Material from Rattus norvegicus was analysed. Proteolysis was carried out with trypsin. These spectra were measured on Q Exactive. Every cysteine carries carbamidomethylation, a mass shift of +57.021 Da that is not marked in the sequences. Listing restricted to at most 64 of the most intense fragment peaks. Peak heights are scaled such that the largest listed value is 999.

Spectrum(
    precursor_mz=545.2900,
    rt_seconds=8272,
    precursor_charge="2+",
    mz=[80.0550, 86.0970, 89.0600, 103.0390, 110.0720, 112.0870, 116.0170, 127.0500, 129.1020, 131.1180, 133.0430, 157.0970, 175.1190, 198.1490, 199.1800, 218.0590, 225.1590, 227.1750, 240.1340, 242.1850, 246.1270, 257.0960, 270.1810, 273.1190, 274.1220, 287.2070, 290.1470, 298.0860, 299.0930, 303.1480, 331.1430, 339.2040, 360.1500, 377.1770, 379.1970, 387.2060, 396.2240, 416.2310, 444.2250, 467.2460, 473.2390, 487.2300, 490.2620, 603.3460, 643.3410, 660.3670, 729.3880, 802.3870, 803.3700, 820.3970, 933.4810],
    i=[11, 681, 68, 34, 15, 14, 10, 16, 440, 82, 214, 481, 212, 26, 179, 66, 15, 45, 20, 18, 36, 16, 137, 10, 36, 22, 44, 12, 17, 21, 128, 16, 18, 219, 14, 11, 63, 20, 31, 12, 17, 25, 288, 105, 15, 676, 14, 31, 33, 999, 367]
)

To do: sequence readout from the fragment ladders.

Charge 2+ and m/z 545.2900 put the neutral mass of the precursor at 1088.565 Da.

Start at 19.018 (water plus a proton) and follow the y series from the C-terminus:
y1 175.1190: +156.1012 = R
y2 290.1470: +115.0280 = D
y3 377.1770: +87.0300 = S
y4 490.2620: +113.0850 = L/I
y5 603.3460: +113.0840 = L/I
y6 660.3670: +57.0210 = G
y7 820.3970: +160.0300 = C(+57.02)
y8 933.4810: +113.0840 = L/I
Mass difference, last y ion to MH+: 156.09 = possibly R, or G + V

b series read N-terminus first; origin at a proton (1.007):
b? 157.0970: +156.0897 = possibly R, or G + V
b? 270.1810: +113.0840 = L/I
b? 487.2300: +217.0490 = possibly C(+57.02) + G

That gives <gap 156.0897>LCGLLSDR; these steps do not settle the rest. L is written for L/I.

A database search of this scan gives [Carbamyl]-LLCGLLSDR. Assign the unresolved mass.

156.0897 Da is [Carbamyl]-L, whose residues add up to 156.090.
Calculated mass 1088.565 Da; observed 1088.565 Da.

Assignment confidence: probable
Annotated peaks: immonium L/I at 86.0970, immonium R-NH3 at 112.0870, a1 at 129.1020, immonium C(cam) at 133.0430, b1 at 157.0970, y1 at 175.1190, internal-LL-CO at 199.1800, internal-CG at 218.0590, internal-LL at 227.1750, a2 at 242.1850, internal-LC-CO at 246.1270, b2 at 270.1810, y2-NH3 at 273.1190, internal-LC at 274.1220, y2 at 290.1470, internal-LCG at 331.1430, y3-NH3 at 360.1500, y3 at 377.1770, internal-LCGL at 444.2250, y8^2 at 467.2460, y4-NH3 at 473.2390, b4 at 487.2300, y4 at 490.2620, y5 at 603.3460, y6-NH3 at 643.3410, y6 at 660.3670, y7-H2O at 802.3870, y7-NH3 at 803.3700, y7 at 820.3970, y8 at 933.4810